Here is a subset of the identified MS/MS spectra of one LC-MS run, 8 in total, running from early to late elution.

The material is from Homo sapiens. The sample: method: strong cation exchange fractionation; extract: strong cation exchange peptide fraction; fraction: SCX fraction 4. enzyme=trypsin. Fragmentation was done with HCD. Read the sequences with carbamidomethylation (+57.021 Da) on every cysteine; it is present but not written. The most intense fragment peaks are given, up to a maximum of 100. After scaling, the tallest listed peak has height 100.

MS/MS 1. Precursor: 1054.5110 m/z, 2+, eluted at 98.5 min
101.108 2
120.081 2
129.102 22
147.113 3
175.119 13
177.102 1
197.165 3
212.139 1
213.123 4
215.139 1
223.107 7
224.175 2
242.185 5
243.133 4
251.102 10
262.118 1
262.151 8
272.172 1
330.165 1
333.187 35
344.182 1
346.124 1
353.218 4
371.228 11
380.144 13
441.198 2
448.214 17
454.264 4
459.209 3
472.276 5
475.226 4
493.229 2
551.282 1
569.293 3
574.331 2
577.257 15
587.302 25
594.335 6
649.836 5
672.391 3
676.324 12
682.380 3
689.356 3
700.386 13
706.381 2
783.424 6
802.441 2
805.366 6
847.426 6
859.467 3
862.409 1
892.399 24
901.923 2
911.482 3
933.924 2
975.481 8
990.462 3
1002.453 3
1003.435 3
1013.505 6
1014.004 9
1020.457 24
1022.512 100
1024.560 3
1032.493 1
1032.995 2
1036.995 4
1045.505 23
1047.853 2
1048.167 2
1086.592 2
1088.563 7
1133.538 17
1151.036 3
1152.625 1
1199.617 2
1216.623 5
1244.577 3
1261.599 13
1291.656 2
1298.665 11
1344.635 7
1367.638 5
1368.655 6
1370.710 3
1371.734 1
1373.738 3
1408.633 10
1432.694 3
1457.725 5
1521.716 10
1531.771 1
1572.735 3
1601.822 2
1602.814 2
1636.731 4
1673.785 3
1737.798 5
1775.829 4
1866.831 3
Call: KLETDLM[+15.9949]QLQSEVEDASR
Posterior probability: 0.99
Calculated mass: 2107.0103 Da | Order not shown by the fragments: none
What each peak is:
- 101.108: a1
- 175.119: y1
- 215.139: LE-CO internal
- 224.175: b2-H2O
- 242.185: b2
- 243.133: LE internal
- 262.151: y2
- 330.165: TDL internal
- 333.187: y3
- 344.182: LET internal
- 346.124: ETD internal
- 353.218: b3-H2O
- 371.228: b3
- 448.214: y4
- 454.264: b4-H2O
- 459.209: LETD internal
- 472.276: b4
- 569.293: b5-H2O
- 577.257: y5
- 587.302: b5
- 672.391: a6
- 676.324: y6
- 682.380: b6-H2O
- 700.386: b6
- 783.424: b7-CH4SO
- 805.366: y7
- 847.426: b7
- 892.399: y8
- 901.923: y16-CH4SO²⁺
- 911.482: b8-CH4SO
- 933.924: y16²⁺
- 975.481: b8
- 990.462: y17²⁺
- 1002.453: y9-H2O
- 1003.435: y9-NH3
- 1020.457: y9
- 1022.512: precursor-CH4SO²⁺
- 1024.560: b9-CH4SO
- 1045.505: precursor-H2O²⁺
- 1088.563: b9
- 1133.538: y10
- 1152.625: b10-CH4SO
- 1216.623: b10
- 1244.577: y11-NH3
- 1261.599: y11
- 1344.635: y12-CH4SO
- 1408.633: y12
- 1432.694: b12
- 1457.725: y13-CH4SO
- 1521.716: y13
- 1531.771: b13
- 1636.731: y14
- 1673.785: y15-CH4SO
- 1737.798: y15
- 1775.829: b15
- 1866.831: y16

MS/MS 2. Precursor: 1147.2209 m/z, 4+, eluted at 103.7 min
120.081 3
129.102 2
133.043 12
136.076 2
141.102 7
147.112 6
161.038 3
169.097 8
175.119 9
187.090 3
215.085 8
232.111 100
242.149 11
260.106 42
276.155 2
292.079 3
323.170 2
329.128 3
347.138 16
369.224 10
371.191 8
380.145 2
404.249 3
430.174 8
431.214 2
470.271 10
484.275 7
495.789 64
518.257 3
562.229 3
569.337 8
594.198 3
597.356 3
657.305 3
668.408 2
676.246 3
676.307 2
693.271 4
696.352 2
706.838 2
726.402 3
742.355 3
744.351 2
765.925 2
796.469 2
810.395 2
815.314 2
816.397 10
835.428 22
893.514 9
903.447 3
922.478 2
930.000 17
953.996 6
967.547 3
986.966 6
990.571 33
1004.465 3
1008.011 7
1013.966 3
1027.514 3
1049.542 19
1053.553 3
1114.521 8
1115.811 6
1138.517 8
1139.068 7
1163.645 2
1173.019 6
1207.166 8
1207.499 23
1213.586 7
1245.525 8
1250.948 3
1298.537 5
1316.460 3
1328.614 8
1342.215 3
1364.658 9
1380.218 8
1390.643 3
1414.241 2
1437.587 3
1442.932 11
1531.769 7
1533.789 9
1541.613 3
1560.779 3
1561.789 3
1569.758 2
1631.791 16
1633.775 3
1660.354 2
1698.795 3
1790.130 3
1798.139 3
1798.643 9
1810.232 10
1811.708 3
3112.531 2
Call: CVSTNMCIPASFHCDEESDCPDRSDEFGCMPPQVVTPPR selected as M+1
Posterior probability: 0.85
Calculated mass: 4583.8677 Da | Order not shown by the fragments: C1-V2, T4-N5, C7-I8, P9-D19, C20-D22, R23-M30
What each peak is:
- 120.081: Imm-F
- 133.043: a1
- 141.102: PA-CO internal
- 169.097: PA internal
- 175.119: y1
- 232.111: a2
- 260.106: b2
- 292.079: MC internal
- 323.170: PPQ internal
- 329.128: b3-H2O
- 347.138: b3
- 369.224: y3
- 430.174: b4-H2O
- 470.271: y4
- 495.789: y9²⁺
- 562.229: b5
- 569.337: y5
- 668.408: y6
- 676.246: b6-NH3
- 693.271: b6
- 796.469: y7
- 893.514: y8
- 986.966: y17²⁺
- 990.571: y9
- 1173.019: y20²⁺
- 1207.166: y31³⁺
- 1207.499: y31³⁺ isotope
- 1798.139: b30²⁺
- 1798.643: b30²⁺ isotope
- 1810.232: y31²⁺

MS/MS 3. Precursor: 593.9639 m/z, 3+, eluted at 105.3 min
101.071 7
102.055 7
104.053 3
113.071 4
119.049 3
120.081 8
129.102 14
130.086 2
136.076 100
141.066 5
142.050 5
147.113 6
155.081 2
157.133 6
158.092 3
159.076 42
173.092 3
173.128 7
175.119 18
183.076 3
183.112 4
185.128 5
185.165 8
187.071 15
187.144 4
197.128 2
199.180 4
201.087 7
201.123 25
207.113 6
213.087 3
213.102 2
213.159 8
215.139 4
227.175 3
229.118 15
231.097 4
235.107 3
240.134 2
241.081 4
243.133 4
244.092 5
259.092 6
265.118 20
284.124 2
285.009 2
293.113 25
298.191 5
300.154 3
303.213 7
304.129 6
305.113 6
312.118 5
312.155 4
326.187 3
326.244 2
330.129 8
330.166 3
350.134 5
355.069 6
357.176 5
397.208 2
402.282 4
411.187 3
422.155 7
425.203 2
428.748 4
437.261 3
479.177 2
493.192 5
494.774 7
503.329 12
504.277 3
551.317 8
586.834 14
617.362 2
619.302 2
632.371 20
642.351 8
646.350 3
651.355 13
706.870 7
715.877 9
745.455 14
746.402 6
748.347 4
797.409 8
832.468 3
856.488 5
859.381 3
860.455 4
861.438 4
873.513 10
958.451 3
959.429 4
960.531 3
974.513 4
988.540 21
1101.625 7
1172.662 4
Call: N[+0.9840]AYEEALDQLETVKR
Posterior probability: 0.99
Calculated mass: 1778.8687 Da | Order not shown by the fragments: N1-A2
What each peak is:
- 101.071: Imm-Q
- 102.055: Imm-E
- 136.076: Imm-Y
- 157.133: AL-CO internal
- 158.092: y1-NH3
- 159.076: a2
- 173.092: EA-CO internal
- 173.128: TV-CO internal
- 175.119: y1
- 183.076: EA-H2O internal
- 183.112: TV-H2O internal
- 185.128: AL internal
- 187.071: b2
- 201.087: EA internal
- 201.123: TV internal
- 207.113: AY-CO internal
- 213.087: ET-H2O internal
- 215.139: LE-CO internal
- 229.118: LD internal
- 231.097: ET internal
- 235.107: AY internal
- 241.081: EE-H2O internal
- 243.133: LE internal
- 244.092: DQ internal
- 259.092: EE internal
- 265.118: YE-CO internal
- 293.113: YE internal
- 300.154: ALD internal
- 303.213: y2
- 312.118: EEA-H2O internal
- 312.155: ETV-H2O internal
- 330.129: EEA internal
- 330.166: ETV internal
- 350.134: b3
- 357.176: LDQ internal
- 402.282: y3
- 422.155: YEE internal
- 428.748: y7-NH3²⁺
- 437.261: y7²⁺
- 479.177: b4
- 493.192: AYEE internal
- 494.774: y8²⁺
- 503.329: y4
- 551.317: y9²⁺
- 586.834: y10²⁺
- 632.371: y5
- 642.351: y11-H2O²⁺
- 651.355: y11²⁺
- 706.870: y12-H2O²⁺
- 715.877: y12²⁺
- 745.455: y6
- 797.409: y13²⁺
- 856.488: y7-NH3
- 873.513: y7
- 988.540: y8
- 1101.625: y9
- 1172.662: y10

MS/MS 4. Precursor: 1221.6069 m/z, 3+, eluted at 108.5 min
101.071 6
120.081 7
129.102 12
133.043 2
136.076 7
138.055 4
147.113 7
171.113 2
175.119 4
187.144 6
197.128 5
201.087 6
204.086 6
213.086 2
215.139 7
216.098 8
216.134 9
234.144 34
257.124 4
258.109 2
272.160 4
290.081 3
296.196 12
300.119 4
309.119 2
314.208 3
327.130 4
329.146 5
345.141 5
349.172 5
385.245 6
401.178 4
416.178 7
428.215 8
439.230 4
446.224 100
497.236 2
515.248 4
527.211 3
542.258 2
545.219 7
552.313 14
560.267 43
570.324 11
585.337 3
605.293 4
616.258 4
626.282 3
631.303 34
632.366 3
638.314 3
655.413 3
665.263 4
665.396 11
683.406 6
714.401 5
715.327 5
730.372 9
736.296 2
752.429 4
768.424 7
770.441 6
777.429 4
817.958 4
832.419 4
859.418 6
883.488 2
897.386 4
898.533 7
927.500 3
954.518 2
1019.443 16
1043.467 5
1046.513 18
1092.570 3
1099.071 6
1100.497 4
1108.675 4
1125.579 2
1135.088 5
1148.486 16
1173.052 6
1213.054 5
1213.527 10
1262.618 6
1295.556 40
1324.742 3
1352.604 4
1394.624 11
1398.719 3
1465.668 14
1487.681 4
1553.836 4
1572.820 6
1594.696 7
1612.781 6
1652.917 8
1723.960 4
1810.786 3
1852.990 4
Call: LTVAGGAISKPLTDQTVAESQEAVFECEVANPDSK selected as M+1
Posterior probability: 0.90
Calculated mass: 3660.7829 Da | Order not shown by the fragments: L1-T2, G5-A7, P11-L12, T13-D14, Q15-T16, S20-Q21
What each peak is:
- 101.071: Imm-Q
- 120.081: Imm-F
- 129.102: y1-H2O
- 133.043: Imm-C(cam)
- 147.113: y1
- 171.113: VA internal
- 187.144: a2
- 197.128: b2-H2O
- 201.087: AE internal
- 213.086: PD internal
- 215.139: b2
- 216.098: SQ internal
- 216.134: y2-H2O
- 234.144: y2
- 257.124: AGGA internal
- 258.109: QE internal
- 272.160: TVA internal
- 290.081: EC internal
- 296.196: b3-H2O
- 300.119: PDS internal
- 314.208: b3
- 327.130: NPD internal
- 329.146: QEA internal
- 345.141: TDQ internal
- 349.172: y3
- 385.245: b4
- 416.178: AESQ internal
- 428.215: y4-H2O
- 446.224: y4
- 542.258: y5-H2O
- 552.313: b7-H2O
- 560.267: y5
- 570.324: b7
- 631.303: y6
- 655.413: a8
- 665.396: b8-H2O
- 683.406: b8
- 730.372: y7
- 752.429: b9-H2O
- 768.424: b16-H2O²⁺
- 770.441: b9
- 777.429: b16²⁺
- 817.958: b17-H2O²⁺
- 859.418: y8
- 898.533: b10
- 1019.443: y9
- 1099.071: b22²⁺
- 1108.675: b12
- 1125.579: b23-H2O²⁺
- 1148.486: y10
- 1295.556: y11
- 1324.742: b14
- 1394.624: y12
- 1465.668: y13
- 1553.836: b16
- 1594.696: y14
- 1652.917: b17
- 1723.960: b18
- 1852.990: b19

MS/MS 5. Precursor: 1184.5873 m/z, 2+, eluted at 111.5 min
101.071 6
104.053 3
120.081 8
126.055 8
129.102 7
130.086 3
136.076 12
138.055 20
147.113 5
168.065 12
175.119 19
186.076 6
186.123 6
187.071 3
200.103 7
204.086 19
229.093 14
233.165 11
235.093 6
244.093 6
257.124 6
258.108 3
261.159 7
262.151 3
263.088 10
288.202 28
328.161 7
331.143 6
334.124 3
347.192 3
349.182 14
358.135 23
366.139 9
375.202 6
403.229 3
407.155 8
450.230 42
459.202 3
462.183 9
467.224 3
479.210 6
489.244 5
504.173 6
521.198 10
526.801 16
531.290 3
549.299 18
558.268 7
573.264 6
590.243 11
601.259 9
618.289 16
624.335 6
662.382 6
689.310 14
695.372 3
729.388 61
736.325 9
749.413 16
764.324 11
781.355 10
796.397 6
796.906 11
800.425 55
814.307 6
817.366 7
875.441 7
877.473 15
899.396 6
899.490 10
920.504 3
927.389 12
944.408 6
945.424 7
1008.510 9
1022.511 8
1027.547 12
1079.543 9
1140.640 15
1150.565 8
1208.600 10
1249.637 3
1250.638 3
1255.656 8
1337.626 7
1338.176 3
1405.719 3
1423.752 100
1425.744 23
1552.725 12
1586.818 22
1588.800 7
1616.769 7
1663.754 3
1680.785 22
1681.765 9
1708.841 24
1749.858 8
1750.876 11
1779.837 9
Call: FINNEYYPADLQVAPTQDLR selected as M+1
Posterior probability: 0.90
Calculated mass: 2366.1543 Da | Order not shown by the fragments: F1-I2, P8-A9, P15-T16
What each peak is:
- 101.071: Imm-Q
- 120.081: Imm-F
- 136.076: Imm-Y
- 175.119: y1
- 187.071: AD internal
- 229.093: NN internal
- 233.165: a2
- 244.093: NE internal
- 261.159: b2
- 288.202: y2
- 358.135: NNE internal
- 375.202: b3
- 403.229: y3
- 407.155: NEY internal
- 489.244: b4
- 521.198: NNEY internal
- 531.290: y4
- 601.259: b5-NH3
- 618.289: b5
- 624.335: PADLQV internal
- 729.388: y6
- 764.324: b6-NH3
- 781.355: b6
- 800.425: y7
- 875.441: y15²⁺
- 899.490: y8
- 927.389: b7-NH3
- 944.408: b7
- 1027.547: y9
- 1140.640: y10
- 1255.656: y11
- 1405.719: y13-H2O
- 1423.752: y13
- 1586.818: y14
- 1749.858: y15
- 1750.876: y15 isotope

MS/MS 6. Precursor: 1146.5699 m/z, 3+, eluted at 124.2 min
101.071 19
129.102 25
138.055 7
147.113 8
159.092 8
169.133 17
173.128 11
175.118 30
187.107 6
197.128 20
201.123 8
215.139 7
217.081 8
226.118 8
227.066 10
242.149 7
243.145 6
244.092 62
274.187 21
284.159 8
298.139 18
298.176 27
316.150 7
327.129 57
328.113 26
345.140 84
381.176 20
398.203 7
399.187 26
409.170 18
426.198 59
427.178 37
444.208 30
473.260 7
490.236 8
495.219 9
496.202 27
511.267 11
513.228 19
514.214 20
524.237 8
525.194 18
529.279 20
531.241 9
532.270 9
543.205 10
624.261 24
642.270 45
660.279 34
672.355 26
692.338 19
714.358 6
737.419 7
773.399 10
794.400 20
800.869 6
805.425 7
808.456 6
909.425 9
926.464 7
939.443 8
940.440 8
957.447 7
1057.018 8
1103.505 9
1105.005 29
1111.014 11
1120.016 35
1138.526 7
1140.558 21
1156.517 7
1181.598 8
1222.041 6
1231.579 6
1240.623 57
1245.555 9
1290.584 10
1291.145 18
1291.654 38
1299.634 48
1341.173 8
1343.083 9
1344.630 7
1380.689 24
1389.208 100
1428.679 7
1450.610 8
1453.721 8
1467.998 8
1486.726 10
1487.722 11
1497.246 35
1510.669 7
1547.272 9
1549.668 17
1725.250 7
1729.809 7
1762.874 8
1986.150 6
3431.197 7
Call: QDTVSEPVTPASLAALQSDVQPVGHDYVEEVR selected as M+1
Posterior probability: 0.90
Calculated mass: 3435.6794 Da | Order not shown by the fragments: Q1-D2, P7-V8, P10-V20, P22-V23, G24-H25, Y27-V28
What each peak is:
- 101.071: a1
- 169.133: PV-CO internal
- 173.128: TV-CO internal
- 175.118: y1
- 187.107: VS internal
- 197.128: PV internal
- 201.123: TV internal
- 217.081: DT internal
- 226.118: QP internal
- 227.066: b2-NH3
- 242.149: LQ internal
- 244.092: b2
- 274.187: y2
- 298.139: DTV-H2O internal
- 298.176: PVT internal
- 316.150: DTV internal
- 327.129: b3-H2O
- 328.113: b3-NH3
- 345.140: b3
- 426.198: b4-H2O
- 427.178: b4-NH3
- 444.208: b4
- 513.228: b5-H2O
- 514.214: b5-NH3
- 531.241: b5
- 532.270: y4
- 642.270: b6-H2O
- 660.279: b6
- 714.358: y12²⁺
- 794.400: y6
- 909.425: y7
- 939.443: b9-H2O
- 940.440: b9-H2O isotope
- 957.447: b9
- 1103.505: y9
- 1140.558: precursor-NH3³⁺
- 1240.623: y23²⁺
- 1291.145: y24²⁺
- 1291.654: y24²⁺ isotope
- 1299.634: y11
- 1380.689: y26-NH3²⁺
- 1389.208: y26²⁺
- 1453.721: y27²⁺
- 1497.246: y28²⁺

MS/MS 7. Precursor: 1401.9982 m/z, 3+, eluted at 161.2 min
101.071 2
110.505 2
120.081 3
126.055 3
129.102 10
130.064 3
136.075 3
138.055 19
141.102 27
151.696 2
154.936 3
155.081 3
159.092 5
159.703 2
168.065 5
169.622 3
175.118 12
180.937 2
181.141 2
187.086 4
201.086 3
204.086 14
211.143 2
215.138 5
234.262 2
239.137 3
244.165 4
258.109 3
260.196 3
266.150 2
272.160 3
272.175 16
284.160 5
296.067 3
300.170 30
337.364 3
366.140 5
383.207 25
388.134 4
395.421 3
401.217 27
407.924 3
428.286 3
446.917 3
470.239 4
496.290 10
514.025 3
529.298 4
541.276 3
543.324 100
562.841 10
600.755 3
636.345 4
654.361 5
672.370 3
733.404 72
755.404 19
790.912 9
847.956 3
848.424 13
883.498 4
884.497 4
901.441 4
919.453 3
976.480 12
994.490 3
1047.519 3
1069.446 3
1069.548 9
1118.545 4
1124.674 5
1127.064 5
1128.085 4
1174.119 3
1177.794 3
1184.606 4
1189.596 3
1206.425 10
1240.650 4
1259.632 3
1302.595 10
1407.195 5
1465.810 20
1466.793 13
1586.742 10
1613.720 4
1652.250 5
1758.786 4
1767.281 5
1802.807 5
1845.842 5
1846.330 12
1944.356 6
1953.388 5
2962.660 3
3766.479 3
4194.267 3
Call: LWTLSANDMEDDSMDLIDSDELLDPEDLKKPDPASLR selected as M+1
Posterior probability: 0.90
Calculated mass: 4201.9559 Da | Order not shown by the fragments: L1-W2, L4-A6, N7-D8, M9-I17, S19-L23, P25-D27, L28-K29, P31-D32, P33-L36
What each peak is:
- 159.092: Imm-W
- 175.118: y1
- 215.138: TL internal
- 272.160: LSA internal
- 272.175: a2
- 300.170: b2
- 383.207: b3-H2O
- 401.217: b3
- 496.290: b4-H2O
- 543.324: y5
- 562.841: y10²⁺
- 654.361: b6-H2O
- 672.370: b6
- 733.404: y13²⁺
- 755.404: y7
- 790.912: y14²⁺
- 883.498: y8
- 884.497: y8 isotope
- 901.441: b8
- 1069.548: y19²⁺
- 1118.545: y20-NH3²⁺
- 1124.674: y10
- 1127.064: y20²⁺
- 1465.810: y13

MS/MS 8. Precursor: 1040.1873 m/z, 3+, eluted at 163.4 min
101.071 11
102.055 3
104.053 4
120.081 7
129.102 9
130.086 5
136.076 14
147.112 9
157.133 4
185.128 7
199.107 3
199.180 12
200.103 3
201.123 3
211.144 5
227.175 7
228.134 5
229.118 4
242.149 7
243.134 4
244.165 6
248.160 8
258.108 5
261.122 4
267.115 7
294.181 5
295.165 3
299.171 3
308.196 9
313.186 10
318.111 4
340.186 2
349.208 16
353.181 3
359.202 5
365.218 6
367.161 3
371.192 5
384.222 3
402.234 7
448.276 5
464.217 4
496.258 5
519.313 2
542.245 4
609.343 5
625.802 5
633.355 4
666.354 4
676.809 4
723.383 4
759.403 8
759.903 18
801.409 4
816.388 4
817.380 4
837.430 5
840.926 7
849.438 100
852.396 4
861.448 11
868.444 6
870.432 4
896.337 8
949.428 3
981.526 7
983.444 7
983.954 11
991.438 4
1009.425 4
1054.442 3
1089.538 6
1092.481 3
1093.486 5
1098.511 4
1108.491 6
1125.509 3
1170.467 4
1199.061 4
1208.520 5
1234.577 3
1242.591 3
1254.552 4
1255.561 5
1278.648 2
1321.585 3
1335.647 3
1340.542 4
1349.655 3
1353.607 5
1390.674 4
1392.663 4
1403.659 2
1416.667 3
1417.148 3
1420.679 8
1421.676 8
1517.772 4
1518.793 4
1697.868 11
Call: AIQPDAGYYNDLVPPIGMLNNPMNAVTTK selected as M+1
Posterior probability: 0.90
Calculated mass: 3116.5311 Da | Order not shown by the fragments: A1-I2, P4-Y8, Y9-N10, L12-V13, P14-I16, G17-L19, P22-M23
What each peak is:
- 101.071: Imm-Q
- 104.053: Imm-M
- 129.102: y1-H2O
- 130.086: y1-NH3
- 136.076: Imm-Y
- 147.112: y1
- 157.133: a2
- 185.128: b2
- 201.123: VT internal
- 211.144: PI internal
- 228.134: LN internal
- 229.118: DL internal
- 242.149: IQ internal
- 248.160: y2
- 294.181: VPP internal
- 308.196: PPI internal
- 313.186: b3
- 349.208: y3
- 365.218: PPIG internal
- 448.276: y4
- 496.258: PPIGM internal
- 519.313: y5
- 609.343: PPIGML internal
- 633.355: y6
- 816.388: b8
- 840.926: y16-NH3²⁺
- 849.438: y16²⁺
- 861.448: y8
- 1089.538: y10
- 1093.486: b10
- 1208.520: b11
- 1390.674: y13
- 1420.679: b13
- 1421.676: b13 isotope
- 1697.868: y16